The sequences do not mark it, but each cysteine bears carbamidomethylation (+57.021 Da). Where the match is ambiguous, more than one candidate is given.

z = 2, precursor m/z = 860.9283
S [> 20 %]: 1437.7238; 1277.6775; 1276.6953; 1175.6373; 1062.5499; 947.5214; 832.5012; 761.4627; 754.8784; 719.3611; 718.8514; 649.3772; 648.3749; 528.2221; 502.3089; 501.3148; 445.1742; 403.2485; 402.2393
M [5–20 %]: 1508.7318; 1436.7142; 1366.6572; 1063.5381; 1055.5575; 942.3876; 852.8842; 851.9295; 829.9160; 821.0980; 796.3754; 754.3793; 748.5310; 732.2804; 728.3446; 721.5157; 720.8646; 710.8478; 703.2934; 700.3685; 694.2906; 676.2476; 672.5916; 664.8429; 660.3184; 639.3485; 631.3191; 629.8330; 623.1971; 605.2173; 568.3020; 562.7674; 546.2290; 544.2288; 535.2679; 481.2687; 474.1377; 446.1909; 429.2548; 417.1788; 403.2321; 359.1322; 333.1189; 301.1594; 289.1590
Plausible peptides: {"NVACTLDDALFVLNR": "confident"}
Molecular formula: C74H121N21O24S
Monoisotopic mass: 1719.8614 Da
Intensity explained: 48%
Bond coverage: 12 of 14
Neutral mass: 1719.842 Da
Peak assignments: y2 (289.16), y3 (402.24), y4 (501.31), y5 (648.37), y6 (761.46), y7 (832.50), y8 (947.52), y9 (1062.55), y10 (1175.64), y11 (1276.70), y12 (1436.71), y12(2+) (718.85), y13(2+) (754.38), b5 (546.23), y11-H2O(2+) (629.83), b5-H2O (528.22), b9-H2O (942.39), precursor-H2O(2+) (851.93), internal ACT (333.12), y13(2+) 13C (754.88)

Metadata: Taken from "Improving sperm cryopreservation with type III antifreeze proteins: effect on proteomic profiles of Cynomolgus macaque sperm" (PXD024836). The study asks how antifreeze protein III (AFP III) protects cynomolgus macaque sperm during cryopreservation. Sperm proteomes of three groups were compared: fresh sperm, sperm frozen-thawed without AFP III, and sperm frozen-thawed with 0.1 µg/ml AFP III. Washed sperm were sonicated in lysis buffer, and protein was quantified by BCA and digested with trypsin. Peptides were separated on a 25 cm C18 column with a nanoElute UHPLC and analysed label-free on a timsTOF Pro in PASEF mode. Experimental condition: organism: Macaca fascicularis; material: sperm. Proteolytic enzyme: trypsin. The instrument used was timsTOF Pro.